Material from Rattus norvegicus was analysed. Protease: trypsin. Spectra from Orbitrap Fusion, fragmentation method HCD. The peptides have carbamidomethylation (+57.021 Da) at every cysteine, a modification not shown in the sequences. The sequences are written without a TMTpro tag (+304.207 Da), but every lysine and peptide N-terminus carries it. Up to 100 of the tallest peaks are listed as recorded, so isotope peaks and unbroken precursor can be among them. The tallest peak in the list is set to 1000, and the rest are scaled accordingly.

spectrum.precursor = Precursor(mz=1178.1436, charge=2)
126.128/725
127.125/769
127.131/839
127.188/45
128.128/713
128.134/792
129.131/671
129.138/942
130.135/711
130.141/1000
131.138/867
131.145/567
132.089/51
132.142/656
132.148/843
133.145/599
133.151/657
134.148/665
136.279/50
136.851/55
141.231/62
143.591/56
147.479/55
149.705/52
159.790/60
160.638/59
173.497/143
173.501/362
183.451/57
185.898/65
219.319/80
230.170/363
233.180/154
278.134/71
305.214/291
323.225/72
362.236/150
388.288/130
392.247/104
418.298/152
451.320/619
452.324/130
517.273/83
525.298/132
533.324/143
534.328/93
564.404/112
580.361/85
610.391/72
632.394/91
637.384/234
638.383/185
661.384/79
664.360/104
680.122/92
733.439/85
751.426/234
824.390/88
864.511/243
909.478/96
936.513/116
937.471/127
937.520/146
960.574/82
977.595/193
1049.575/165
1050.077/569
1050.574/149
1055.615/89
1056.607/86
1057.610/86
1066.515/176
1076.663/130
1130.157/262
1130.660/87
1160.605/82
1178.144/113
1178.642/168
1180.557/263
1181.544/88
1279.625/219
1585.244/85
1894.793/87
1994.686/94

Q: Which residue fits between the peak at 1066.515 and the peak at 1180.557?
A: The match is asparagine (N): gap 114.042, residue mass 114.043.

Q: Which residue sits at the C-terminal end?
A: K, that is, lysine.

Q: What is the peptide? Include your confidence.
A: SGTNCLENVVILNGEK, 0.99

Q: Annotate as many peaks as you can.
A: tag reporter (130.141); tag reporter (129.138); tag reporter (131.138); tag reporter (132.148); tag reporter (127.131); tag reporter (128.134); tag reporter (127.125); tag reporter (126.128); tag reporter (128.128); tag reporter (130.135); tag reporter (129.131); tag reporter (134.148); tag reporter (133.151); tag reporter (132.142); y1 (451.320); tag reporter (133.145); tag reporter (131.145); intact tag (305.214); b8 (1180.557); y5 (864.511); y4 (751.426); y3 (637.384); b9 (1279.625); y6 (977.595); y3 iso1 (638.383); b7 (1066.515); p^2 iso1 (1178.642); y1 iso1 (452.324); y7 (1076.663); b6 (937.471); p^2 (1178.144); b4 (664.360); b1 (392.247); a6 (909.478); b5 (824.390); y2 (580.361); y6-NH3 (960.574)

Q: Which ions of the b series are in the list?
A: b1, b4, b5, b6, b7, b8 and b9.

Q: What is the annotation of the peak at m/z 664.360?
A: The annotation at m/z 664.360 is b4, which stands for the first 4 residues (SGTN), charge 1+.